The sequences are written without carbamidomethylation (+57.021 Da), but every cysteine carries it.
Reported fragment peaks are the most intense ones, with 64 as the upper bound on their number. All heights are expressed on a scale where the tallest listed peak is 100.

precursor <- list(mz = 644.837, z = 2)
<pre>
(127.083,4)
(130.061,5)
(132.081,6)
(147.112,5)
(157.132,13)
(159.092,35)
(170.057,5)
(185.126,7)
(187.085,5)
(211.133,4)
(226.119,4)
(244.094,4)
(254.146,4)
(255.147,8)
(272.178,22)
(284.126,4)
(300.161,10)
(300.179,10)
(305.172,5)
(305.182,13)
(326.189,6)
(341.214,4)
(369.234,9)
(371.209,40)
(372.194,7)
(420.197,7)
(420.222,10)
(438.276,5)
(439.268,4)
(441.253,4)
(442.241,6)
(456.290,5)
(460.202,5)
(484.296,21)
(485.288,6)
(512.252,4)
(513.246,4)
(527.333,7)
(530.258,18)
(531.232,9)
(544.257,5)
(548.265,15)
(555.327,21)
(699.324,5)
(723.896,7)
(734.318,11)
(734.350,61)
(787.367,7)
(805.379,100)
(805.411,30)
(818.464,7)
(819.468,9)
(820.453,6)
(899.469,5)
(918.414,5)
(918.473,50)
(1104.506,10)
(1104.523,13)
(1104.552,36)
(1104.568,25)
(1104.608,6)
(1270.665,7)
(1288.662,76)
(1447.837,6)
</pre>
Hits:
- AIWLAWQDGTK | 0.99
Bond coverage: 8 of 10; Observed mass: 1287.659 Da
Peak labels:
147.112 y1 +K
305.182 y3 +GT
420.197 y4 +D
548.265 y5 +Q
734.350 y6 +W
805.379 y7 +A
918.473 y8 +L
1104.552 y9 +W
185.126 b2 +AI
371.209 b3 +W
484.296 b4 +L
555.327 b5 +A
530.258 y5-H2O
531.232 y5-NH3
787.367 y7-H2O
544.257 y9-NH3 2+
157.132 a2
456.290 a4
527.333 a5
1288.662 prec
244.094 internal QD
159.092 immonium W

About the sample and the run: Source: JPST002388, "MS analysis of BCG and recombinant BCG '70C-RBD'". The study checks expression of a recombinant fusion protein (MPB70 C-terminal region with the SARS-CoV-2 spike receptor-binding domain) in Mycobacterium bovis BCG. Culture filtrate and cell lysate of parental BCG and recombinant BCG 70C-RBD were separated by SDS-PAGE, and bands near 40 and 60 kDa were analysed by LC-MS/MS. Proteins were cut into peptides with trypsin. Run on TripleTOF 5600.